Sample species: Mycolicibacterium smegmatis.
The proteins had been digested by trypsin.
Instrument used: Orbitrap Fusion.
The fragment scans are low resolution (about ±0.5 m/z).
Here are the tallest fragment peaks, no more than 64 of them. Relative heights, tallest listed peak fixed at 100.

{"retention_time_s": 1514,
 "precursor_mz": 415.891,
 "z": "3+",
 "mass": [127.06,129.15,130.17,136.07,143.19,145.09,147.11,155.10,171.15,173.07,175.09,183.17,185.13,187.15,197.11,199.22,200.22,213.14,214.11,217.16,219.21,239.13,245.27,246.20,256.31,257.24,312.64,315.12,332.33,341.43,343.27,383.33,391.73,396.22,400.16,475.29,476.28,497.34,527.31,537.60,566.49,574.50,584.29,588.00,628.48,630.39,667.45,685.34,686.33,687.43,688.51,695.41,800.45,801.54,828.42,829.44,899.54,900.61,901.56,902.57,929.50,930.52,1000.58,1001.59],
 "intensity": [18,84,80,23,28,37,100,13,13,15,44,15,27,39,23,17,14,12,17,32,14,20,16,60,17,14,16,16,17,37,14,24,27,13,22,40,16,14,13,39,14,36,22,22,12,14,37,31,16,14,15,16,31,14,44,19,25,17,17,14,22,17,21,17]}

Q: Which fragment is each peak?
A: y1 (147.11); y1-H2O (129.15); y2 (246.20); y10++ (537.60); a2 (145.09); y3++ (197.11); y11++ (588.00); b10 (1000.58); b2 (173.07); b2-H2O (155.10)

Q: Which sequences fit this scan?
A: ATGRPGESPFVK
Est. probability: 99%

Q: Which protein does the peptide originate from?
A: Cytochrome bc1 complex Rieske iron-sulfur subunit (qcrA, I7GD61), residues 257 to 268 (shared; other genes: 1).

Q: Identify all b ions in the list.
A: b2 and b10.

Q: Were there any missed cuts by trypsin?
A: No missed cleavages.

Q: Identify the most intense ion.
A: The ion y1 accounts for m/z 147.11: the last residue (K), charge 1+.